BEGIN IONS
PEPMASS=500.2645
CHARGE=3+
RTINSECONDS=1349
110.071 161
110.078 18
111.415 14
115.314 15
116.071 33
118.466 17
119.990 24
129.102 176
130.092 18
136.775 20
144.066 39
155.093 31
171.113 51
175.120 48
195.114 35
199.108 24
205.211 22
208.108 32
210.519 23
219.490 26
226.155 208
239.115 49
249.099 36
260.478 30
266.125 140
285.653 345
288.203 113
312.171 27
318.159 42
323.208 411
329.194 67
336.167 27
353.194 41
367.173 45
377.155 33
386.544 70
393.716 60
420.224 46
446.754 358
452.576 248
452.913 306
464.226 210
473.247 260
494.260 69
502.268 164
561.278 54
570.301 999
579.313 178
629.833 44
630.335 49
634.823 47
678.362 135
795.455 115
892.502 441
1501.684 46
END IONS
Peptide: (ac)-TPTHQPPKPGSPGR, 0.99
Formula: C65H103N21O20 | Calculated mass: 1497.7688 Da | Matched intensity: 87% | Organism: Homo sapiens | Neutral mass: 1497.772 Da
Marked peaks:
570.301,y6
892.502,y9
323.208,internal-PPK
446.754,y9(2+)
285.653,y6(2+)
452.913,y13(3+) 13C
473.247,y5
452.576,y13(3+)
464.226,internal-PTHQ
226.155,internal-PK
579.313,y11(2+)
502.268,y10-NH3(2+)
110.071,Imm-H
266.125,internal-HQ
678.362,y13(2+)
795.455,y8
386.544,y11(3+)
494.260,precursor-H2O(3+)
329.194,y3
561.278,internal-PTHQP
171.113,internal-PT-CO
630.335,y12(2+) 13C
239.115,internal-TH
175.120,y1
420.224,y12(3+)
367.173,internal-THQ
629.833,y12(2+)
318.159,internal-PTH-H2O
144.066,b1
195.114,internal-PP
116.071,a1
312.171,y3-NH3
336.167,internal-PTH
199.108,internal-PT

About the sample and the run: Sampled organism(s): Homo sapiens. Digestion was done with trypsin. Fragmented by HCD.